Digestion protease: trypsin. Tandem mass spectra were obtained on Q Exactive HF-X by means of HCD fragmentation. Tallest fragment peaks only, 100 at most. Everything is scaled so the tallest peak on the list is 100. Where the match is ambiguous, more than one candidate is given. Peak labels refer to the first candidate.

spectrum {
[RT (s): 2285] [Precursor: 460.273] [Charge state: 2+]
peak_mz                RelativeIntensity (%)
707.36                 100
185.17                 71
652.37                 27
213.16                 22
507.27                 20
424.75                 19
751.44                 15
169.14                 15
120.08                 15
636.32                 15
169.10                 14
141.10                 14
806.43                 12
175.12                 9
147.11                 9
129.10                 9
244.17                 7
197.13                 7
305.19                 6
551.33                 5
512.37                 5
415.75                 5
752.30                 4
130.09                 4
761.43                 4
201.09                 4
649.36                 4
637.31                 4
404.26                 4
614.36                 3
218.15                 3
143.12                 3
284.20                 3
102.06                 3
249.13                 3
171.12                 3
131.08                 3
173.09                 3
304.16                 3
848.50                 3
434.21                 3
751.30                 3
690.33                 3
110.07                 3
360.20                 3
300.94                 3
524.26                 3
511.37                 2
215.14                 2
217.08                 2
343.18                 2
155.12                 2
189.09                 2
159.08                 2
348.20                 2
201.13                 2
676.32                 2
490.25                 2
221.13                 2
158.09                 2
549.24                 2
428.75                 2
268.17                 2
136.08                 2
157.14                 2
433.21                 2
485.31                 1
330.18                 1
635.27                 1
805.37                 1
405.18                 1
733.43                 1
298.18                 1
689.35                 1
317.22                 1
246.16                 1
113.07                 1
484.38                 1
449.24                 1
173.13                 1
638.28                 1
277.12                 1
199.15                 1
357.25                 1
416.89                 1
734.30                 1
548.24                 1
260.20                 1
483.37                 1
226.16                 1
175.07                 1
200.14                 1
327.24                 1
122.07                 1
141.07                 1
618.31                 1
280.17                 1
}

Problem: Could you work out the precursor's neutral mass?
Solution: Applying (m/z − 1.00728) × 2 yields 918.531 Da.

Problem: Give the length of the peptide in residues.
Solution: Peptide length = 9 residues.

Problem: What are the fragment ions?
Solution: 147.11 (y1), 218.15 (y2), 305.19 (y3), 404.26 (y4), 551.33 (y5), 652.37 (y6), 751.44 (y7), 848.50 (y8), 424.75 (y8^2+), 169.10 (b2), 268.17 (b3), 129.10 (y1-H2O), 130.09 (y1-NH3), 200.14 (y2-H2O), 201.13 (y2-NH3), 733.43 (y7-H2O), 415.75 (y8-H2O^2+), 141.10 (a2), 280.17 (int. PVT-H2O), 298.18 (int. PVT), 330.18 (int. VTF-H2O), 348.20 (int. VTF), 120.08 (immonium F)

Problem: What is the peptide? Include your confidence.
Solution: APVTFVSAK (prob. 0.99)

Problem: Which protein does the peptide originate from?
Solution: Aminotransferase class III-fold pyridoxal phosphate-dependent enzyme (KII88_00175, A0AB35FW57, Leuconostoc gelidum), residues 10 to 18 (other genes whose proteins hold it: 2).

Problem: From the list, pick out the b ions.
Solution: b2 and b3.